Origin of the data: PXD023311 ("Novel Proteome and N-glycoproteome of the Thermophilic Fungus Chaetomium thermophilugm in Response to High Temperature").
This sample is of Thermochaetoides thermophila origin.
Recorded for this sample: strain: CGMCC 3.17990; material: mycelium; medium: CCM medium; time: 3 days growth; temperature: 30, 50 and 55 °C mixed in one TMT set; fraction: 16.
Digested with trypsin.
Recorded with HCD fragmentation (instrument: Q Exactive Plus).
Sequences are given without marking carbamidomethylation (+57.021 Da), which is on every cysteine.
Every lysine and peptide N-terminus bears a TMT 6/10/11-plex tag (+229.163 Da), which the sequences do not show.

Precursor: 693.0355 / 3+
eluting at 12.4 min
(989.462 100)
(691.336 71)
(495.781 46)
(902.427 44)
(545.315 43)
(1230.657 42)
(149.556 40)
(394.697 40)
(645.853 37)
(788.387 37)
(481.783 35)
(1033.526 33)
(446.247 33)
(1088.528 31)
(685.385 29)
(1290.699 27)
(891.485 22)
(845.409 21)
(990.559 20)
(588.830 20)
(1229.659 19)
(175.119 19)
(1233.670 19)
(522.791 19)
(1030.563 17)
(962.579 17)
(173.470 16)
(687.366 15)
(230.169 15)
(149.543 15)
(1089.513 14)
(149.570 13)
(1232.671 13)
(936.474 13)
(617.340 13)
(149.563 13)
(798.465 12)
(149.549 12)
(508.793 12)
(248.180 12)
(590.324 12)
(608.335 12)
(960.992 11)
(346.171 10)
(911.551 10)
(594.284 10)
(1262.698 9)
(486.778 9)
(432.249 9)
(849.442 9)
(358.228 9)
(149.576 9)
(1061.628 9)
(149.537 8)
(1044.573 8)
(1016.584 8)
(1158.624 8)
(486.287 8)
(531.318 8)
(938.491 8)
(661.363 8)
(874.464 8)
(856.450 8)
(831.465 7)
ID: RGPQAGTFPSSTAVSAGTR (strong, 90%)
Formula: C85[13C]4H146N27[15N]O29 | Backbone bonds with an ion: 6 of 18 | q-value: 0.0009 | Source protein: Uncharacterized protein (CTHT_0011510, G0S0W8) | Measured neutral mass: 2076.085 Da | Stretches of unproven order: R1-F8, S11-T12, V14-T18
Peak identities:
  175.119 y1
  230.169 tag ion
  522.791 b8^2
  590.324 y6
  661.363 y7
  687.366 precursor-NH3^3
  849.442 y9
  936.474 y10
  1016.584 a8
  1033.526 y11
  1044.573 b8